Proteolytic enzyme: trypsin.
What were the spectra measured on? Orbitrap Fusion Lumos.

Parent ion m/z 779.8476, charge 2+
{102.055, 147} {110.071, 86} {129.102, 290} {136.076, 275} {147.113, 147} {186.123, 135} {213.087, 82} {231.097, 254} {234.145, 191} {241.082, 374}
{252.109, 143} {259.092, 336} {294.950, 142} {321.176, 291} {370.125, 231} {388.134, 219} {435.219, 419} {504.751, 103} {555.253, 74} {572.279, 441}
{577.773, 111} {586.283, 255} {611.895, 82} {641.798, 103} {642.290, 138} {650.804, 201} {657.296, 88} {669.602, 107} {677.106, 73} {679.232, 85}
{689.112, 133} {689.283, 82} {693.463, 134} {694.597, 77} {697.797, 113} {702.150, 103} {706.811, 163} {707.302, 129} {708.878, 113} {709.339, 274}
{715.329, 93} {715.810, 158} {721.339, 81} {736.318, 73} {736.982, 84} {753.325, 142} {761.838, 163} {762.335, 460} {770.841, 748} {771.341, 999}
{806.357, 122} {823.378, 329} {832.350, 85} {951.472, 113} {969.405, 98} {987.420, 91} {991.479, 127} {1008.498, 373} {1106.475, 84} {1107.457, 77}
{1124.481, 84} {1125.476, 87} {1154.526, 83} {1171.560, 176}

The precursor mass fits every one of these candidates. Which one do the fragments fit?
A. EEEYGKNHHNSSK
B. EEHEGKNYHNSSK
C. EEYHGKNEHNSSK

Candidate A.

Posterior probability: 99%
Fragment assignments: a1 at 102.055; imm H at 110.071; y1-H2O at 129.102; imm Y at 136.076; y1 at 147.113; int. GK at 186.123; a2 at 231.097; y2 at 234.145; b2-H2O at 241.082; int. NH at 252.109; b2 at 259.092; y3 at 321.176; b3-H2O at 370.125; b3 at 388.134; y4 at 435.219; y9++ at 504.751; y5-NH3 at 555.253; y5 at 572.279; y10-NH3++ at 577.773; y10++ at 586.283; y11-H2O++ at 641.798; y11-NH3++ at 642.290; y11++ at 650.804; b12-H2O++ at 697.797; y12-NH3++ at 706.811; y6 at 709.339; y12++ at 715.329; b6 at 736.318; p-H2O++ at 770.841; p-NH3++ at 771.341; y7-NH3 at 806.357; y7 at 823.378; b7-H2O at 832.350; y8 at 951.472; b8-H2O at 969.405; b8 at 987.420; y9-NH3 at 991.479; y9 at 1008.498; b9-H2O at 1106.475; b9-NH3 at 1107.457; b9 at 1124.481; b9 13C at 1125.476; y10-NH3 at 1154.526; y10 at 1171.560